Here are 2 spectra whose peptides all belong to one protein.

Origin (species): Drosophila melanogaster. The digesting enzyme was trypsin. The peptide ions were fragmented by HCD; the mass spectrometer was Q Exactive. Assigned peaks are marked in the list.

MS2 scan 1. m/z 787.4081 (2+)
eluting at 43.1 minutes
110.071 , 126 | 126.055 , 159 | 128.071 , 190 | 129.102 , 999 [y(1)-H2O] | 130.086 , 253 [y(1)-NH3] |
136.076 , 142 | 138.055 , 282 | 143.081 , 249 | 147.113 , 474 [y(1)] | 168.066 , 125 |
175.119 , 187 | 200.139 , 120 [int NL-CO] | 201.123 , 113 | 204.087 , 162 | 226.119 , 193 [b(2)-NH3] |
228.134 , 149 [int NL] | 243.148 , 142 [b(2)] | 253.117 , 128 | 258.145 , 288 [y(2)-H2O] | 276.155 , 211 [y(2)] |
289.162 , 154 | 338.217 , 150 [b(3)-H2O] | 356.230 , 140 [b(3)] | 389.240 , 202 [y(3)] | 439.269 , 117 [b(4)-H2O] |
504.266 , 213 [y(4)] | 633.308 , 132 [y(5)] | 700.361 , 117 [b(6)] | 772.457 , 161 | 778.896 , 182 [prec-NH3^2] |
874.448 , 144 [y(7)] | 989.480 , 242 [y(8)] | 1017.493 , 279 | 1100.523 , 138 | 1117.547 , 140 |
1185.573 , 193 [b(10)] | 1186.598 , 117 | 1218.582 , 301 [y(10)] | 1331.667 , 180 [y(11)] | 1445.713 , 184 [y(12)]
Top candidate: KNLTQDQLEDLEK
Confidence: very high
Next best: none close

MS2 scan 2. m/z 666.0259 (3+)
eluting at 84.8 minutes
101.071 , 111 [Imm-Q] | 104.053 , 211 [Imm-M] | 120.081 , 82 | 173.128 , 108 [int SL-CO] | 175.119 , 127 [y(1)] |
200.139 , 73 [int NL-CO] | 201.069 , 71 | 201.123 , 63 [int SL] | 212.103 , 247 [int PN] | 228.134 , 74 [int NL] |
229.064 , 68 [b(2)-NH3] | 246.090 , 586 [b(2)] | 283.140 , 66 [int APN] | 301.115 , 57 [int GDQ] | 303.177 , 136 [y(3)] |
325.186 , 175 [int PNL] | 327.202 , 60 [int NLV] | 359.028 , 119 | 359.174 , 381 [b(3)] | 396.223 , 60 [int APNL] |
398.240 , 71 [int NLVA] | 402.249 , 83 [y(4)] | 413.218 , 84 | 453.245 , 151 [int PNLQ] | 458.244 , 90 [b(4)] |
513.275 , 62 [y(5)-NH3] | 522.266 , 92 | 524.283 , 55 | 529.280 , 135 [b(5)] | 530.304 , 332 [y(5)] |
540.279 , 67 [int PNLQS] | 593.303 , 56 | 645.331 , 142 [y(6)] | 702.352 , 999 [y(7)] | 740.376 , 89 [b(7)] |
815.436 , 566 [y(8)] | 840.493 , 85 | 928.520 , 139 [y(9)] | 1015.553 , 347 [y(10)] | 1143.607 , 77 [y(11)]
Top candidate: MNLVAPNLQSLIGDQVGAR
Confidence: very high
Next best: none close

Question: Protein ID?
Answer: Nucleolar protein 56 (Nop56, Q8IGT5).

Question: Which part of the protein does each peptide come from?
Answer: KNLTQDQLEDLEK (222-234), MNLVAPNLQSLIGDQVGAR (290-308).

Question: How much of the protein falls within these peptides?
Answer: covered=32; length=496 residues; coverage=6%